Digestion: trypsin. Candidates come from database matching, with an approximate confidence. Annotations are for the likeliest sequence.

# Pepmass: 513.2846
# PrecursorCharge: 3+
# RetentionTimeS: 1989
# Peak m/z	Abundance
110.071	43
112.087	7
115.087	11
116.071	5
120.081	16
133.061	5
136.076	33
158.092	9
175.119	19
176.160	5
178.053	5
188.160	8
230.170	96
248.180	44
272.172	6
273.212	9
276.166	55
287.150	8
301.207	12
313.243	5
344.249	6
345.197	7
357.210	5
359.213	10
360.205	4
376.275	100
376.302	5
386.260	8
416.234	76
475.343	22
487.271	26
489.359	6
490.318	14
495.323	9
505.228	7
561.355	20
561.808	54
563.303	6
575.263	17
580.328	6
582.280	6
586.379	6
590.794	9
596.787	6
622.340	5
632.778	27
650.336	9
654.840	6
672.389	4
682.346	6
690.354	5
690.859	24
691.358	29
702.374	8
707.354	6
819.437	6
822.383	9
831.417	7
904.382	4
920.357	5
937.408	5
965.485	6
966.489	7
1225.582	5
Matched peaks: 376.275 -> y1, 490.318 -> y2, 561.355 -> y3, 819.437 -> y5, 561.808 -> y7++, 301.207 -> b1, 416.234 -> b2, 563.303 -> b3, 360.205 -> b4++, 672.389 -> y4-H2O, 702.374 -> b4-NH3, 831.417 -> b5-NH3, 273.212 -> a1, 112.087 -> imm R-NH3, 120.081 -> imm F, 230.170 -> intact tag
Suggested sequence: (+229.16)-ADFREEANK(+229.16), probability 99%
PTMs: a TMT 6/10/11-plex tag on the N-terminus and a TMT 6/10/11-plex tag on K9; Molecular formula: C61[13C]8H110N16[15N]2O21; Calculated monoisotopic mass: 1536.8302 Da; Precursor mass error: +1.1 ppm; Share of listed intensity explained: 43%; Bonds covered: 7 of 8; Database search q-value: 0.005; Observed mass: 1536.832 Da; Residues whose order the peaks leave open: none